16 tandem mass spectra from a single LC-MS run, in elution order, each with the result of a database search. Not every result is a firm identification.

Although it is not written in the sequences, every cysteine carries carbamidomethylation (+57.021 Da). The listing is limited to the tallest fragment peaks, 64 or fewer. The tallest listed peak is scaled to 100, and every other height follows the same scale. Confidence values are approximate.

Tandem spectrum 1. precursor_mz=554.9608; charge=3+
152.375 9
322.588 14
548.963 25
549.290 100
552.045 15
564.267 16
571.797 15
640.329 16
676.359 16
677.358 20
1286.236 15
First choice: QALAHSGLAHITNSSR - 90%
Theoretical neutral mass: 1661.8598 Da
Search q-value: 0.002
Source protein: Precorrin-8X methylmutase (cobH, A0A0D8FYX4)
Species: Ferrimicrobium acidiphilum
Observed mass: 1661.861 Da
Residues whose order the peaks leave open: Q1-A4, S6-H10, T12-R16
Fragment annotation:
548.96	precursor-H2O+++
549.29	precursor-NH3+++
564.27	y5
571.80	y11++
640.33	y12++
677.36	y6

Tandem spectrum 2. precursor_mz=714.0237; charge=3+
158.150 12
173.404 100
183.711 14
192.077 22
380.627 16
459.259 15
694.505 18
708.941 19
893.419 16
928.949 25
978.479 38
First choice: AIVAAGAREDM[Oxidation]ENNVASLHR - 60%
Observed mass: 2139.049 Da
Fragment annotation:
893.42	y16++
928.95	y17++
978.48	y18++

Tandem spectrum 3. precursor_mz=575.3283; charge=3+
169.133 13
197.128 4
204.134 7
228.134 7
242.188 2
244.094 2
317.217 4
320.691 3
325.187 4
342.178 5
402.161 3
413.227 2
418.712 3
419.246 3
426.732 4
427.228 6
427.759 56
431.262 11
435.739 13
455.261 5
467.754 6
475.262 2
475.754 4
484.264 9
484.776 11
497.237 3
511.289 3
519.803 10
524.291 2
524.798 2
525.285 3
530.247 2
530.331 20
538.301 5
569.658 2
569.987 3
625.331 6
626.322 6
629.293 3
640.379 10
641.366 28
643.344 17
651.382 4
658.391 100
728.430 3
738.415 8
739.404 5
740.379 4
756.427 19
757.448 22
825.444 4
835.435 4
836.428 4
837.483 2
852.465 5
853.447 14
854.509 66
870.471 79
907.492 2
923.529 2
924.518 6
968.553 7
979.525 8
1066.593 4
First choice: LKDQGTLNPVQVNIGK - 99%
Theoretical neutral mass: 1722.9628 Da
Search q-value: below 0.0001
Source protein: Acyl-CoA dehydrogenase (mmgC4, A0A0D8FS98)
Species: Ferrimicrobium acidiphilum
Observed mass: 1722.963 Da
Residues whose order the peaks leave open: L1-K2, D3-T6, G15-K16
Fragment annotation:
169.13	internal-PV-CO
197.13	internal-PV
204.13	y2
228.13	internal-LN
242.19	b2
244.09	internal-DQ
317.22	y3
325.19	internal-LNP
342.18	internal-QVN
402.16	internal-DQGT
419.25	y8-NH3++
426.73	b8-H2O++
427.23	b8-NH3++
427.76	y8++
431.26	y4
435.74	b8++
455.26	internal-QVNI
475.26	b9-H2O++
475.75	b9-NH3++
484.26	b9++
484.78	y9++
524.29	b5-H2O
524.80	b10-H2O++
525.29	b10-NH3++
530.33	y5
538.30	internal-PVQVN
569.66	precursor-NH3+++
569.99	precursor-NH3+++ M+1
625.33	b6-H2O
626.32	b6-NH3
641.37	y6-NH3
643.34	b6
651.38	internal-PVQVNI
658.39	y6
728.43	a7
738.42	b7-H2O
739.40	b7-NH3
756.43	b7
757.45	y7
837.48	y8-NH3
852.47	b8-H2O
853.45	b8-NH3
854.51	y8
870.47	b8
968.55	y9
1066.59	b10

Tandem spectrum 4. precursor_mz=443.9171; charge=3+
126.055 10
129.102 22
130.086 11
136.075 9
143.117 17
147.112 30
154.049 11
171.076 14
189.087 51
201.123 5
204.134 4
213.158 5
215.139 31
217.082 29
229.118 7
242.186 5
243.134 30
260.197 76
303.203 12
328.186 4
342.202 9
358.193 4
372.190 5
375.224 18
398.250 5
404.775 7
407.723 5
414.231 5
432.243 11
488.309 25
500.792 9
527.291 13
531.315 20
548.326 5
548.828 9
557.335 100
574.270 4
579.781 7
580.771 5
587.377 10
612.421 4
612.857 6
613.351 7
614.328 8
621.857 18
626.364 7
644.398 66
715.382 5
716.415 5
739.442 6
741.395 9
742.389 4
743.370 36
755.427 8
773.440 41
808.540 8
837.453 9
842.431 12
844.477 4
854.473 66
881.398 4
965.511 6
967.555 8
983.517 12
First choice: SELRQEVIDLK - 99%
Theoretical neutral mass: 1328.7300 Da
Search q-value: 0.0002
Source protein: DUF3501 family protein (FEAC_15370, A0A0D8FU05)
Species: Ferrimicrobium acidiphilum
Observed mass: 1328.729 Da
Residues whose order the peaks leave open: none
Fragment annotation:
129.10	y1-H2O
130.09	y1-NH3
147.11	y1
189.09	a2
201.12	internal-EV-CO
213.16	internal-VI
217.08	b2
229.12	internal-EV
242.19	y2-H2O
260.20	y2
328.19	internal-VID
342.20	internal-EVI
372.19	b6++
375.22	y3
398.25	internal-LRQ
414.23	y7-NH3++
488.31	y4
500.79	y8++
527.29	internal-ELRQ
548.33	y9-H2O++
548.83	y9-NH3++
557.34	y9++
587.38	y5
612.86	y10-H2O++
614.33	b5
621.86	y10++
716.42	y6
743.37	b6
842.43	b7
844.48	y7
Likely interfering peptide: LEIDKVGI, charge 2, m/z 443.77; its peaks: b2 243.13, y5 531.32, y6 644.40, b7 755.43, y7 773.44

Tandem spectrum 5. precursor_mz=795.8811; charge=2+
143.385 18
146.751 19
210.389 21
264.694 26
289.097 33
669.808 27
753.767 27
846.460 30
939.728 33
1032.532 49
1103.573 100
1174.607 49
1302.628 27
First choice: AGCQAAADETLASGLR - 90%
Theoretical neutral mass: 1589.7468 Da
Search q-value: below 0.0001
Source protein: ATP-dependent RNA helicase DbpA (dbpA1, A0A0D8FXK7)
Species: Ferrimicrobium acidiphilum
Observed mass: 1589.748 Da
Residues whose order the peaks leave open: A1-C3, A7-R16
Fragment annotation:
289.10	b3
1032.53	y10
1103.57	y11
1174.61	y12

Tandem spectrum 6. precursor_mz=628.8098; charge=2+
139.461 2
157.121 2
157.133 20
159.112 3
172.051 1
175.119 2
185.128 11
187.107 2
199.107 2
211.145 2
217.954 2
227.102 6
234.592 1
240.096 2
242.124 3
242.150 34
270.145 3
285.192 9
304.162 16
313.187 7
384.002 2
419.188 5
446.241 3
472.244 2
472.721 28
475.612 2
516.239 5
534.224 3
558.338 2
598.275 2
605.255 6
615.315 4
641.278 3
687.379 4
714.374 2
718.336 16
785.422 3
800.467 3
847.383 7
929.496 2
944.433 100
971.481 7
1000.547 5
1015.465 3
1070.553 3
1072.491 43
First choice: AIGAPELADDER - 99%
Theoretical neutral mass: 1255.6044 Da
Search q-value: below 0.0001
Source protein: Succinyl-CoA:(R)-benzylsuccinate CoA-transferase subunit BbsF (bbsF3, A0A0D8FS23)
Species: Ferrimicrobium acidiphilum
Observed mass: 1255.605 Da
Residues whose order the peaks leave open: A1-I2, A8-D9
Fragment annotation:
157.13	a2
175.12	y1
185.13	b2
199.11	internal-PE-CO
227.10	internal-PE
242.15	b3
285.19	a4
304.16	y2
313.19	b4
419.19	y3
472.72	y8++
605.26	y5
641.28	internal-PELADD
718.34	y6
847.38	y7
944.43	y8
1015.47	y9
1072.49	y10

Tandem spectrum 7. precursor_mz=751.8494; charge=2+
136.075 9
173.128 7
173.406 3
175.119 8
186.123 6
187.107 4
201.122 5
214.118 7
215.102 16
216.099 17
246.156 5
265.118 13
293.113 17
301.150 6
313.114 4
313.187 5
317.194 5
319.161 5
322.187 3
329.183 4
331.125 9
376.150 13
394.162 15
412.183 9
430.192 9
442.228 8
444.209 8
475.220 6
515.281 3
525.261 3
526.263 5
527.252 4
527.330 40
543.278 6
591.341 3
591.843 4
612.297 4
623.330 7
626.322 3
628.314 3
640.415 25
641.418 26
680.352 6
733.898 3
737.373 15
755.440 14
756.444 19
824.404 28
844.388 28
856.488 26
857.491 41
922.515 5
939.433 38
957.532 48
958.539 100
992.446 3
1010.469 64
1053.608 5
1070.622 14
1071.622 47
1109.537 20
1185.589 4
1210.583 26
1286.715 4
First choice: YETVADSGGPGFFR - 99%
Theoretical neutral mass: 1501.6838 Da
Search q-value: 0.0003
Source protein: Acetophenone carboxylase delta subunit (apc4, A0A0D8FXP2)
Species: Ferrimicrobium acidiphilum
Observed mass: 1501.684 Da
Residues whose order the peaks leave open: Y1-E2, P10-F12
Fragment annotation:
136.08	imm(Y)
175.12	y1
265.12	a2
293.11	b2
322.19	y2
331.13	internal-ADSG
376.15	b3-H2O
394.16	b3
475.22	b4-H2O
623.33	y5
680.35	y6
737.37	y7
824.40	y8
939.43	y9
1010.47	y10
1109.54	y11
1210.58	y12
Likely interfering peptide: VDSQLTTDIPLAAR, charge 2, m/z 750.41; its peaks: b2 215.10, y2 246.16, y3 317.19, b4 430.19, y5 527.33, b5 543.28, y6 640.42, y7 755.44, y8 856.49, y9 957.53, y10 1070.62

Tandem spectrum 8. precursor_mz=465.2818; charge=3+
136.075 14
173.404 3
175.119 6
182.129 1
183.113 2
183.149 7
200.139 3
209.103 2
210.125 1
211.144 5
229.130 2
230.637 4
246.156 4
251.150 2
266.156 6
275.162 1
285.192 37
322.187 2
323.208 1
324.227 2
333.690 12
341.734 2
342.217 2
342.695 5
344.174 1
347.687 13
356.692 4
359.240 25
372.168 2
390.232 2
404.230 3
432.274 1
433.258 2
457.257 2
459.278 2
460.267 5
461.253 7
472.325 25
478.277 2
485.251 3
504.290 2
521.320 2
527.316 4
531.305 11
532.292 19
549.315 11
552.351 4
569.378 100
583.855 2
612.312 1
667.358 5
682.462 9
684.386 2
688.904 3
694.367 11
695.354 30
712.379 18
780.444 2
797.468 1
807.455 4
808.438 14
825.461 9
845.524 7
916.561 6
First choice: QVIHAYLPLIAR - 99%
Theoretical neutral mass: 1392.8242 Da
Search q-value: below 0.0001
Source protein: Spermatogenesis-associated protein 20-like TRX domain-containing protein (FEAC_24480, A0A0D8FU97)
Species: Ferrimicrobium acidiphilum
Observed mass: 1392.824 Da
Residues whose order the peaks leave open: Q1-V2
Fragment annotation:
136.08	imm(Y)
175.12	y1
183.15	internal-LP-CO
200.14	a2
209.10	internal-HA
210.13	b2-H2O
211.14	internal-LP
229.13	y2-NH3
230.64	b4-H2O++
246.16	y2
251.15	internal-IH
266.16	b5-H2O++
275.16	b5++
285.19	y5++
322.19	internal-IHA
323.21	b3-H2O
324.23	internal-LPL
341.73	y6++
342.22	y3-NH3
347.69	b6-H2O++
356.69	b6++
359.24	y3
372.17	internal-HAY
404.23	b7-H2O++
459.28	precursor-H2O+++
460.27	b4-H2O
461.25	b4-NH3
472.33	y4
478.28	b4
485.25	internal-IHAY
521.32	a5
527.32	y9++
531.31	b5-H2O
532.29	b5-NH3
549.32	b5
552.35	y5-NH3
569.38	y5
583.86	y10++
682.46	y6
684.39	a6
694.37	b6-H2O
695.35	b6-NH3
712.38	b6
797.47	a7
807.46	b7-H2O
808.44	b7-NH3
825.46	b7
845.52	y7
916.56	y8

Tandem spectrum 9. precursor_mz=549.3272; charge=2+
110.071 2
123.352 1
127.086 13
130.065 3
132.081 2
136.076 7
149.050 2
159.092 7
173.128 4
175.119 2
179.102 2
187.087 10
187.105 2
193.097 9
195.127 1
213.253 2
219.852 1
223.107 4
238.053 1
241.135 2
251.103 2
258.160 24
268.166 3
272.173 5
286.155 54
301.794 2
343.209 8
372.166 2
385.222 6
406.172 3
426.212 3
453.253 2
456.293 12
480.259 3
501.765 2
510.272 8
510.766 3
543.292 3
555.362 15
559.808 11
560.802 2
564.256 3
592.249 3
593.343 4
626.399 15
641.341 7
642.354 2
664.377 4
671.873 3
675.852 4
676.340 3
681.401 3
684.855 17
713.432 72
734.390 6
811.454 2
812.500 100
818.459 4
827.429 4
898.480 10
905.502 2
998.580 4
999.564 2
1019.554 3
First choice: VWVSAVLAPR - 99%
Theoretical neutral mass: 1096.6393 Da
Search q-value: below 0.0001
Source protein: Carbamoyl phosphate synthase small chain (carA, A0A0D8FTA4)
Species: Ferrimicrobium acidiphilum
Observed mass: 1096.640 Da
Residues whose order the peaks leave open: none
Fragment annotation:
159.09	imm(W)
175.12	y1
258.16	a2
272.17	y2
286.16	b2
343.21	y3
385.22	b3
456.29	y4
543.29	b5
555.36	y5
626.40	y6
713.43	y7
812.50	y8
998.58	y9

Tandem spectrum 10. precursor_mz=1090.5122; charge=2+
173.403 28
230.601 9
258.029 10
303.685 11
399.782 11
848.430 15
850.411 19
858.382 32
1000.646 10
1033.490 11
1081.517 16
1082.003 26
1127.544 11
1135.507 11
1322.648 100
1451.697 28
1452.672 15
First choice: DLQEDKEPLFDSVEQMTR - 60%
Observed mass: 2179.010 Da
Fragment annotation:
850.41	y7
858.38	b7
1081.52	precursor-H2O++
1082.00	precursor-NH3++
1322.65	y11
1451.70	y12

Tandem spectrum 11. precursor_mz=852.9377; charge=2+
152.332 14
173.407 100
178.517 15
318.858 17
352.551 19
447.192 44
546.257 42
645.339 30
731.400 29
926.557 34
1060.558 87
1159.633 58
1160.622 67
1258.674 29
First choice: PSFDVVSEIDIQEVK - 90%
Theoretical neutral mass: 1703.8618 Da
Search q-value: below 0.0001
Source protein: Nucleotide-binding protein FEAC_04310 (FEAC_04310, A0A0D8FYQ6)
Species: Ferrimicrobium acidiphilum
Observed mass: 1703.861 Da
Residues whose order the peaks leave open: P1-D4, S7-I9, D10-K15
Fragment annotation:
447.19	b4
546.26	b5
645.34	b6
731.40	y6
1060.56	y9
1159.63	y10
1258.67	y11

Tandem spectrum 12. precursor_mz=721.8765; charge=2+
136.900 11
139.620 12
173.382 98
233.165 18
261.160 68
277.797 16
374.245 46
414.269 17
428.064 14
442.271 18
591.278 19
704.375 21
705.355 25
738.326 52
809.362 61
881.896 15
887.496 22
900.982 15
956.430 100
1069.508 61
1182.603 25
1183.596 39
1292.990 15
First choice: FLILFASQCTSR - 90%
Theoretical neutral mass: 1441.7388 Da
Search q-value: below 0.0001
Source protein: D-amino acid dehydrogenase small subunit (dadA, A0A0D8FRL8)
Species: Ferrimicrobium acidiphilum
Observed mass: 1441.738 Da
Residues whose order the peaks leave open: F1-L2, S7-R12
Fragment annotation:
233.17	a2
261.16	b2
374.25	b3
738.33	y6
809.36	y7
956.43	y8
1069.51	y9
1182.60	y10

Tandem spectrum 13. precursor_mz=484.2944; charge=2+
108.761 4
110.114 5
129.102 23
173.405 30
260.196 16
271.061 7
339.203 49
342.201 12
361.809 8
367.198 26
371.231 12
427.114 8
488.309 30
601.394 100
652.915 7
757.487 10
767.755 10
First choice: [Gln->pyro-Glu]-QVGVLVELK - 99%
Theoretical neutral mass: 966.5750 Da
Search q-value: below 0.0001
Source protein: Elongation factor Ts (tsf, A0A0D8FVW0)
Species: Ferrimicrobium acidiphilum
Observed mass: 966.574 Da
Residues whose order the peaks leave open: Q1-V2, G3-V4, V6-E7, L8-K9
Fragment annotation:
129.10	y1-H2O
260.20	y2
339.20	a4
342.20	internal-LVE
367.20	b4
371.23	y3-H2O
488.31	y4
601.39	y5
757.49	y7

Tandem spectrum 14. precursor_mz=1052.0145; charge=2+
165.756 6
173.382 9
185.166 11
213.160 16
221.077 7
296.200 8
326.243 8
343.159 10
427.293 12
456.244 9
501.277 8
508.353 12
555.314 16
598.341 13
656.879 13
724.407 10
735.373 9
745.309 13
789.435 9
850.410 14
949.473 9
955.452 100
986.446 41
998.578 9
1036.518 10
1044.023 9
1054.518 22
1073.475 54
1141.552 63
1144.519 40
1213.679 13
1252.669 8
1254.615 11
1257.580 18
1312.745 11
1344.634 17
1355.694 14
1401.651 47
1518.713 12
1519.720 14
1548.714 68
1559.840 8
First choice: LVDQVFGSLASPEYVCYR - 99%
Theoretical neutral mass: 2102.0143 Da
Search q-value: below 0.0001
Source protein: Uncharacterized protein (FEAC_06900, A0A0D8FWR4)
Species: Ferrimicrobium acidiphilum
Observed mass: 2102.014 Da
Residues whose order the peaks leave open: L1-V2, D3-Q4, P12-R18
Fragment annotation:
185.17	a2
213.16	b2
456.24	b4
555.31	b5
986.45	y7
1073.48	y8
1144.52	y9
1257.58	y10
1344.63	y11
1401.65	y12
1548.71	y13

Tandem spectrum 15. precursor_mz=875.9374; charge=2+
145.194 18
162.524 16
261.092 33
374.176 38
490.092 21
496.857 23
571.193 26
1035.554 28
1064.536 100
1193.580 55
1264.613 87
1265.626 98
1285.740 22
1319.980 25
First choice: EMLIAEGYDVVADLGR - 90%
Theoretical neutral mass: 1749.8607 Da
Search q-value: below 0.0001
Source protein: Putative transcriptional regulatory protein pdtaR (pdtaR, A0A0D8FS13)
Species: Ferrimicrobium acidiphilum
Observed mass: 1749.860 Da
Residues whose order the peaks leave open: E1-M2, G7-R16
Fragment annotation:
261.09	b2
374.18	b3
1064.54	y10
1193.58	y11
1264.61	y12
1265.63	y12 M+1

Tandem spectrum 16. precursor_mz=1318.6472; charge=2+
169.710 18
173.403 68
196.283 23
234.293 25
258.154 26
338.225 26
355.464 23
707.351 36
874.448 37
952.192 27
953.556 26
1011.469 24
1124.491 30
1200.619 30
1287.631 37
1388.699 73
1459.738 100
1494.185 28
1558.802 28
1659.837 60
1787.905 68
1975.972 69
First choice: SSNASTISTGATVATSSSSGYGTILTSK - 90%
Theoretical neutral mass: 2635.2824 Da
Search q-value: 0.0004
Source protein: Lipoprotein with Yx(FWY)xxD motif (FEAC_16380, A0A0D8FTF1)
Species: Ferrimicrobium acidiphilum
Observed mass: 2635.280 Da
Residues whose order the peaks leave open: S1-I7, S8-T9, G10-A11, S17-K28
Fragment annotation:
1200.62	y12
1287.63	y13
1388.70	y14
1459.74	y15
1558.80	y16
1659.84	y17
1787.91	y19
1975.97	y21

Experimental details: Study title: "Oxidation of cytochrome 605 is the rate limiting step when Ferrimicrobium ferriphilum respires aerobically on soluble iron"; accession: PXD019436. This sample is of Ferrimicrobium acidiphilum DSM 19497 origin. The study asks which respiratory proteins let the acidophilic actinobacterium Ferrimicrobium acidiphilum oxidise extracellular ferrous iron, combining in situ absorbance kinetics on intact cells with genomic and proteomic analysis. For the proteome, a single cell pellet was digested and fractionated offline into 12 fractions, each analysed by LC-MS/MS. The sample: strain: DSM 19497; material: cells. The proteins were cleaved with trypsin. Mass spectrometer Orbitrap Fusion, fragmentation HCD.